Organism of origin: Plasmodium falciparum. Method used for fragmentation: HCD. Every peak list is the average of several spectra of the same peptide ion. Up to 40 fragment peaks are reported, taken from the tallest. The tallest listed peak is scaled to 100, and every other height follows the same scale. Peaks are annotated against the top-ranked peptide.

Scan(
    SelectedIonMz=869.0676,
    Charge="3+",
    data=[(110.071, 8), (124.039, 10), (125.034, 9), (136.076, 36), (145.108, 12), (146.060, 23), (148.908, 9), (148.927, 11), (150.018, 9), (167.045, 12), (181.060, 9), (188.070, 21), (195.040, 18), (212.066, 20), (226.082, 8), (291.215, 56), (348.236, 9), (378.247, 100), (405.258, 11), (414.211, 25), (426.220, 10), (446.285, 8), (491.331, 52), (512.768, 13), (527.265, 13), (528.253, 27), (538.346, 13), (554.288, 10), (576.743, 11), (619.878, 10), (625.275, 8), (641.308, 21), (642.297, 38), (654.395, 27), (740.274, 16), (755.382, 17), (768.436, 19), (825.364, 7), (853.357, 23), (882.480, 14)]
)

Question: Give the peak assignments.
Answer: 136.08 [Imm-Y], 145.11 [whole tag], 291.22 [y1], 378.25 [y2], 414.21 [b3-H3PO4], 491.33 [y3], 528.25 [b4-H3PO4], 642.30 [b5-H3PO4], 654.40 [y4], 740.27 [b5], 755.38 [b6-H3PO4], 768.44 [y5], 825.36 [a6], 853.36 [b6], 882.48 [y6]

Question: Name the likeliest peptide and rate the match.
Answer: (itraq4)-ADT(ph)NNINNASQNNQNNYISK(itraq4) [99%]

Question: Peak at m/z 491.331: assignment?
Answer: mz=491.331; ion=y3; description=the last 3 residues (ISK), charge 1+

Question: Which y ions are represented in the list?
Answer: y1, y2, y3, y4, y5 and y6.

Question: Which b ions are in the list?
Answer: b5 and b6.